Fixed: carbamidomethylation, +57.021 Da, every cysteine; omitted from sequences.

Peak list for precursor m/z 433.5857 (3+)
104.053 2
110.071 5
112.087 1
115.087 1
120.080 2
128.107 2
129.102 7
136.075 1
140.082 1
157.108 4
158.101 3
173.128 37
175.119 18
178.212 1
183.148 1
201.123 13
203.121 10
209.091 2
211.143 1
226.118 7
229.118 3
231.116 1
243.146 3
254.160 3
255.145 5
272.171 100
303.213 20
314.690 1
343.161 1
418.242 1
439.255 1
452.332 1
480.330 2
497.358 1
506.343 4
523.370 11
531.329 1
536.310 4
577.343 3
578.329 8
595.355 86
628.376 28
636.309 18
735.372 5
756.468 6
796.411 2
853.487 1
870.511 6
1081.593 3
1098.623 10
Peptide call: SIDLNKPIDKR - 99%
Mods: none
Error: -0.1 ppm
Bonds covered: 8 of 10
Order taken from the database: S1-I2, D3-L4
Fragment matches: 173.128 -> a2, 628.376 -> y5, 303.213 -> y2, 175.119 -> y1, 201.123 -> b2, 1098.623 -> y9, 870.511 -> y7, 756.468 -> y6, 157.108 -> y1-H2O, 1081.593 -> y9-NH3, 112.087 -> imm. R-NH3, 418.242 -> y3, 343.161 -> internal DLN, 531.329 -> y4, 853.487 -> y7-NH3, 314.690 -> y5++

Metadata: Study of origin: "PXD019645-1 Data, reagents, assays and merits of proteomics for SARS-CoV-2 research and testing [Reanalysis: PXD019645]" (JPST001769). Protease: trypsin. The experiment used Orbitrap Fusion Lumos as its mass spectrometer.